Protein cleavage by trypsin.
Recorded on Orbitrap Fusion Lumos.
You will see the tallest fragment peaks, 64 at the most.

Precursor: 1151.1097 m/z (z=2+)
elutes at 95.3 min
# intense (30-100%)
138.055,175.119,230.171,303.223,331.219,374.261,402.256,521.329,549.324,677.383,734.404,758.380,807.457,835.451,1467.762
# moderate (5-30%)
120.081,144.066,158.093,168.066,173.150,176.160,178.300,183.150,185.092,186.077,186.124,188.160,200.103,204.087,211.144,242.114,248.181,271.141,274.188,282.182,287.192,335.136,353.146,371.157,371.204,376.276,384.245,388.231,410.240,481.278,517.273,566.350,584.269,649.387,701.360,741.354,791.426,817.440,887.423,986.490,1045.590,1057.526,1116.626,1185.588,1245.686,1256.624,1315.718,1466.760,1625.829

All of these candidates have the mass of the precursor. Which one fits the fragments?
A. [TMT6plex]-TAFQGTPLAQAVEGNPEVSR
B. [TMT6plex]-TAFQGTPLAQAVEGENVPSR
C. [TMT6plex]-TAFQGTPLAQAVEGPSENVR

Choice C, [TMT6plex]-TAFQGTPLAQAVEGPSENVR. b and y ions with a match: 18 for A, 18 for B and 21 for C.

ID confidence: almost certain, 99%
Labelled peaks:
120.081: imm(F)
158.093: y1-NH3
175.119: y1
183.150: internal-PL-CO
185.092: internal-PS
200.103: internal-AQ
211.144: internal-PL
230.171: intact tag
242.114: internal-GPS
271.141: internal-AQA
274.188: y2
282.182: internal-PLA
303.223: a1
331.219: b1
371.157: internal-EGPS
371.204: y3-NH3
374.261: a2
384.245: b2-H2O
388.231: y3
402.256: b2
410.240: internal-PLAQ
481.278: internal-PLAQA
517.273: y4
521.329: a3
549.324: b3
649.387: a4
677.383: b4
701.360: y6
734.404: b5
741.354: y7-NH3
758.380: y7
807.457: a6
817.440: b6-H2O
835.451: b6
887.423: y8
986.490: y9
1045.590: b8
1057.526: y10
1116.626: b9
1185.588: y11
1256.624: y12
1315.718: b11
1466.760: y14
1467.762: y14 13C